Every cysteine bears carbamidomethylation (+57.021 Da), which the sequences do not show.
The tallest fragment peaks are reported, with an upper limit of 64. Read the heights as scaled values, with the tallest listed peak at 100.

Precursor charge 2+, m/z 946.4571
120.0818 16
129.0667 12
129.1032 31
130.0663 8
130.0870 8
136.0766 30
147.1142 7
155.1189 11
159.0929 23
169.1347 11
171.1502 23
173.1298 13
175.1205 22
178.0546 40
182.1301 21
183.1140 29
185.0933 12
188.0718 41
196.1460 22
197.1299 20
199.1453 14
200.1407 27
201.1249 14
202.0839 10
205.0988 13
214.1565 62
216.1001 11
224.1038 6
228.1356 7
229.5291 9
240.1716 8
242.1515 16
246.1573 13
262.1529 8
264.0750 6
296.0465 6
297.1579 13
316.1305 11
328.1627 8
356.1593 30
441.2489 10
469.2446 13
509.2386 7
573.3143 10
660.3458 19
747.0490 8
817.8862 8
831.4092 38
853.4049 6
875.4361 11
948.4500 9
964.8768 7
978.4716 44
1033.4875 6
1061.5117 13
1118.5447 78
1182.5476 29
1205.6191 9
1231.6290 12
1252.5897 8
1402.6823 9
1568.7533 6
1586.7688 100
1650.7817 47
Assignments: {"120.08": "imm F", "175.12": "y1", "214.16": "a2", "216.10": "internal SGA", "242.15": "b2", "246.16": "y2", "328.16": "internal GAAQ", "356.16": "internal PSGN", "469.24": "internal PSGNL", "573.31": "y6", "660.35": "y7", "831.41": "y9", "978.47": "y10", "1061.51": "b10", "1118.54": "b11", "1182.55": "y12", "1231.63": "y13-CH4SO", "1402.68": "y15-CH4SO", "1586.77": "y17-CH4SO", "1650.78": "y17"}
Candidates: {"QIPSGNLGM[Oxidation]FGNSGAAQAR": 0.98}
Calculated mass: 1890.9006 Da | Matched intensity: 49% | Cleavages seen: 9 of 18 | Taxon: Homo sapiens | Residues the ladder does not order: Q1-I2, P3-L7, G8-M9, G14-Q17

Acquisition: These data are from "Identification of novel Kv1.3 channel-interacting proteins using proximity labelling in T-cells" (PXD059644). The origin of the sample is Homo sapiens. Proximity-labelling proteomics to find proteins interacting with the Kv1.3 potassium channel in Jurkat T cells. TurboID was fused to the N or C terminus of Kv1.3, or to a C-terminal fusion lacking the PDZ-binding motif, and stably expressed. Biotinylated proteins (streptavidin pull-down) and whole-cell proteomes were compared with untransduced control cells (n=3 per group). Recorded for this sample: strain: Jurkat clone E6-1; material: cells; medium: RPMI-1640 with 10% FBS. The peptides result from digestion with trypsin. Which instrument? Q Exactive. Where isotope peaks gave a fragment's charge, it was converted to its singly charged m/z.